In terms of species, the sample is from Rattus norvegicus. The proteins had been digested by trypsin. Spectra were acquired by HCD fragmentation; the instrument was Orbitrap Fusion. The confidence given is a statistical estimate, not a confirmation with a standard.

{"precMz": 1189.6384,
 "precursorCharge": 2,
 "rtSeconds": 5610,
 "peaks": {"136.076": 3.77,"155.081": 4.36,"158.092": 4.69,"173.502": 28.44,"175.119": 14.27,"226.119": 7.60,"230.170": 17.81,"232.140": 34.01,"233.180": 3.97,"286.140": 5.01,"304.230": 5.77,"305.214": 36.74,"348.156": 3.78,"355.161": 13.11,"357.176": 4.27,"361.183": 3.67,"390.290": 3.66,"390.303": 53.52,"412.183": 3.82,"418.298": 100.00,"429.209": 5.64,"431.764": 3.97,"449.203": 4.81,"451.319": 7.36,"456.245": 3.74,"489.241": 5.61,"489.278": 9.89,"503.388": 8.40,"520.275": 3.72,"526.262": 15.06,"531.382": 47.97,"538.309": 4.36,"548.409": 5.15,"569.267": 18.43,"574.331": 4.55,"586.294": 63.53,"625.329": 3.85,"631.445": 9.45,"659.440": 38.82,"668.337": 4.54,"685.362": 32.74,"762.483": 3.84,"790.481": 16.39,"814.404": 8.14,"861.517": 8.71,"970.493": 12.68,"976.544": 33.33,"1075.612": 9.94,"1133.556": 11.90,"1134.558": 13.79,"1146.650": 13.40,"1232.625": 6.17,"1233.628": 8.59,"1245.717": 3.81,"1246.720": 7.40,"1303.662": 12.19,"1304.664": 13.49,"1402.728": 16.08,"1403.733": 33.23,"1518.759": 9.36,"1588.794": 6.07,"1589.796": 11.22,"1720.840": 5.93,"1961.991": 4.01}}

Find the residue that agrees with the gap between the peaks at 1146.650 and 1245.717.
The spacing of 99.067 matches valine (V), whose residue mass is 99.068.

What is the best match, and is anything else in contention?
(tmtpro)-LLQMADVAVYGVEVPGAEGR
Probability correct: 99%

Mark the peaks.
imm(Y) = 136.076 | int. PG = 155.081 | y1-NH3 = 158.092 | y1 = 175.119 | int. PGA = 226.119 | y2 = 232.140 | int. ADV = 286.140 | cleaved tag = 305.214 | int. PGAE = 355.161 | int. ADVA = 357.176 | y3 = 361.183 | a1 = 390.303 | int. PGAEG = 412.183 | b1 = 418.298 | int. YGVE = 449.203 | y5 = 489.241 | a2 = 503.388 | b2 = 531.382 | y6-NH3 = 569.267 | y6 = 586.294 | a3 = 631.445 | b3 = 659.440 | y7-NH3 = 668.337 | y7 = 685.362 | a4 = 762.483 | b4 = 790.481 | y8 = 814.404 | b5 = 861.517 | y10 = 970.493 | b6 = 976.544 | b7 = 1075.612 | y11 = 1133.556 | y11 13C = 1134.558 | b8 = 1146.650 | y12 = 1232.625 | y12 13C = 1233.628 | b9 = 1245.717 | y13 = 1303.662 | y13 13C = 1304.664 | y14 = 1402.728 | y16 = 1588.794 | y16 13C = 1589.796